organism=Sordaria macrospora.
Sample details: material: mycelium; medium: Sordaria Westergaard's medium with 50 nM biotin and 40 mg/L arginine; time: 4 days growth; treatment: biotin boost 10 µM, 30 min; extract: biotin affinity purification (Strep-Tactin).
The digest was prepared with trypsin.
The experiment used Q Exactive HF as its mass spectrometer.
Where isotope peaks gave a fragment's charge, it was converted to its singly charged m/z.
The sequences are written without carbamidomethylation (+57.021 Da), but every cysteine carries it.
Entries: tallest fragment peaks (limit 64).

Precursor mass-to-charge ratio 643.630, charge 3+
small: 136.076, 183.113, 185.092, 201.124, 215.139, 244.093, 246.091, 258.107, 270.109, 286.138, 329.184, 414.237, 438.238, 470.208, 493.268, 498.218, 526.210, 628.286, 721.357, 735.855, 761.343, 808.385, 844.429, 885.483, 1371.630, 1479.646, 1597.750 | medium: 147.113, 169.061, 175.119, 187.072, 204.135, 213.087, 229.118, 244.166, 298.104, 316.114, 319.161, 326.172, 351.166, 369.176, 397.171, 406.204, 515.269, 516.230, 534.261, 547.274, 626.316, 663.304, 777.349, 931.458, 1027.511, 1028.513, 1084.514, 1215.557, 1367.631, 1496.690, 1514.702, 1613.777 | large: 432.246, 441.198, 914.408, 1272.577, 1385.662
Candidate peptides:
  EGEVEIGMGIHNEQGSSR	almost certain
PTMs: none; Formula: C77H125N25O31S; Explained intensity: 54%; Bond coverage: 13 of 17; Protein match: Dihydroxyacetone kinase (SMACR_02626, A0A8S9A4M4); Taxon: Sordaria macrospora; Order not shown by the fragments: E1-G2, G9-I10, G15-S17
Identified fragments: b2-H2O 169.06; y1 175.12; b2 187.07; internal-EV-CO 201.12; internal-EV 229.12; internal-NE 244.09; internal-GMG 246.09; internal-EQ 258.11; internal-GEV 286.14; b3-H2O 298.10; b3 316.11; b4-H2O 397.17; y4 406.20; b5-H2O 526.21; y5 534.26; y6 663.30; y7 777.35; y8 914.41; y10 1084.51; y11 1215.56; y12 1272.58; y13 1385.66; y14-H2O 1496.69; y14 1514.70; y15 1613.78